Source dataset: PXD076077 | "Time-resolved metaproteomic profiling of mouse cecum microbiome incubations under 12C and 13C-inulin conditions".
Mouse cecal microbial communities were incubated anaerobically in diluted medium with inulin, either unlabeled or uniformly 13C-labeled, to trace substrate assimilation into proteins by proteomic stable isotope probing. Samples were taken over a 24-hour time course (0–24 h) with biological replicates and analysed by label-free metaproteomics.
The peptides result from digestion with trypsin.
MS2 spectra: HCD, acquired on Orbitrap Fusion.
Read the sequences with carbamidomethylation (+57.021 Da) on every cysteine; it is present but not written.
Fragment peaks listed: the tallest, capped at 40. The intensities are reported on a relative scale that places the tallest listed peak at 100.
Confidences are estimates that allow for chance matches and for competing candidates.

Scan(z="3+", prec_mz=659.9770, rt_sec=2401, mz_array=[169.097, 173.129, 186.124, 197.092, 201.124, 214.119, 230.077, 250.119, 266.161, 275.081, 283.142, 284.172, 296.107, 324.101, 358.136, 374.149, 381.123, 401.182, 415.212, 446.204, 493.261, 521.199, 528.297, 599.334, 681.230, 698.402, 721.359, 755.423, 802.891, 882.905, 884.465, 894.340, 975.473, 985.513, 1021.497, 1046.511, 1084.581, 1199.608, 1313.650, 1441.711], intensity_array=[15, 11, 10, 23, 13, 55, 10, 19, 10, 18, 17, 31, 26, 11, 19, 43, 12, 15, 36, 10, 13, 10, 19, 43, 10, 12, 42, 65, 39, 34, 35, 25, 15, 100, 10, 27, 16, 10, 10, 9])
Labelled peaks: -
Proposed peptide: no reliable match
Precursor neutral mass: 1976.909 Da